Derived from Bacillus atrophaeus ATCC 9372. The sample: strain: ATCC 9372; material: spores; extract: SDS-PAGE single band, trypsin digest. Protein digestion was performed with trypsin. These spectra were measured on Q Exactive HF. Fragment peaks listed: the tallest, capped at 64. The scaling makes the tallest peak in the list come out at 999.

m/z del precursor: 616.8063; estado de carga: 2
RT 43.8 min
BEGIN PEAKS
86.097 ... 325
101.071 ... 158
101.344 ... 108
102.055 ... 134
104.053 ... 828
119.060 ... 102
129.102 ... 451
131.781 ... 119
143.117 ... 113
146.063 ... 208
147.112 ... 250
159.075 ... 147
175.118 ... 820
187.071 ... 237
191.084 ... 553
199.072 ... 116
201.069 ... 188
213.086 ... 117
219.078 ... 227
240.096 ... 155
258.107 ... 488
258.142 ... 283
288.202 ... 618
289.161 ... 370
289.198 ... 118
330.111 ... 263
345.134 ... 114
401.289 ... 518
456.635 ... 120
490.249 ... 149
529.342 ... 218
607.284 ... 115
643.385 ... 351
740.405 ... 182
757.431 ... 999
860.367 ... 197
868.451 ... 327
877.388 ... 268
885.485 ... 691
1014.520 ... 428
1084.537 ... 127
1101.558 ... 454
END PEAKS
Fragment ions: 86.097 [immonium L/I] | 101.071 [immonium Q] | 102.055 [immonium E] | 104.053 [immonium M] | 175.118 [y1] | 191.084 [a2] | 201.069 [b2-H2O] | 219.078 [b2] | 240.096 [internal-EQ-H2O] | 258.107 [internal-EQ] | 288.202 [y2] | 330.111 [b3-H2O] | 401.289 [y3] | 529.342 [y4] | 643.385 [y5] | 740.405 [y6-NH3] | 757.431 [y6] | 868.451 [y7-NH3] | 885.485 [y7] | 1014.520 [y8] | 1084.537 [y9-NH3] | 1101.558 [y9]
Rank 1: MSEQNNQLLR 0.99
Mods: none; Molecular formula: C49H85N17O18S; Theoretical neutral mass: 1231.5979 Da; Precursor mass error: +0.1 ppm; Share of listed intensity explained: 71%; Backbone bonds with an ion: 9 of 9; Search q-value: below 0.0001; Source protein: YkzH (BATR1942_03695, A0ABM5LV36); Position in protein: 45-54; Species: Bacillus atrophaeus; Precursor neutral mass: 1231.598 Da